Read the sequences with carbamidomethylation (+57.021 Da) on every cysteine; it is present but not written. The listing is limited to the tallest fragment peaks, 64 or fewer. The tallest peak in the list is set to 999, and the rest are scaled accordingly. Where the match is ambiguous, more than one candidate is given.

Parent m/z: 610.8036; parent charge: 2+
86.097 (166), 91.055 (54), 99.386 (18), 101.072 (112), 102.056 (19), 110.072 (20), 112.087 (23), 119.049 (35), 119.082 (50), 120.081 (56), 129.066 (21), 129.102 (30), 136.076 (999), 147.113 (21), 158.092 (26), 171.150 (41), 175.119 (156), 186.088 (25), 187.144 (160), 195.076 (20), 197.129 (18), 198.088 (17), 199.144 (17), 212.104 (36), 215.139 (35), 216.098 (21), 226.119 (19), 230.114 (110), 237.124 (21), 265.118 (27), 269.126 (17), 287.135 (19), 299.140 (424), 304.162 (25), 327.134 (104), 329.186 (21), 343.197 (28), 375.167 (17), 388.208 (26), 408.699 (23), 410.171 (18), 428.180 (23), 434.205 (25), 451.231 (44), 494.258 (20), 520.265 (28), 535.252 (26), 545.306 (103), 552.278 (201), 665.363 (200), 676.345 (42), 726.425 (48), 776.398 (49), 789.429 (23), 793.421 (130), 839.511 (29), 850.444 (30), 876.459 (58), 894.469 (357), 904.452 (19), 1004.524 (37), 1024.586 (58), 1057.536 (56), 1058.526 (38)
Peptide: YYTQITFER [near certain]
Molecular formula: C57H81N13O17 | Precursor mass error: +4.3 ppm | Bond coverage: 8 of 8 | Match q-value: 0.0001 | Precursor neutral mass: 1219.593 Da | Order taken from the database: none
Ions assigned: y1+ 175.119; y2+ 304.162; y3+ 451.231; y4+ 552.278; y5+ 665.363; y6+ 793.421; y7+ 894.469; y8+ 1057.536; b2+ 327.134; b3+ 428.180; y1-NH3+ 158.092; y2-NH3+ 287.135; y3-NH3+ 434.205; y4-NH3+ 535.252; y6-NH3+ 776.398; y6-H2O++ 388.208; y7-H2O+ 876.459; y8-H2O++ 520.265; b3-H2O+ 410.171; a2+ 299.140; internal IT-CO 187.144; internal IT-H2O 197.129; internal TQ-H2O 212.104; internal IT 215.139; internal TQ 230.114; internal YT-CO 237.124; internal YT 265.118; internal TQI 343.197; immonium L/I 86.097; immonium Q 101.072; immonium E 102.056; immonium R-NH3 112.087; immonium F 120.081; immonium Y 136.076

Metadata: The protein sample was treated with trypsin for digestion. Acquired with HCD fragmentation.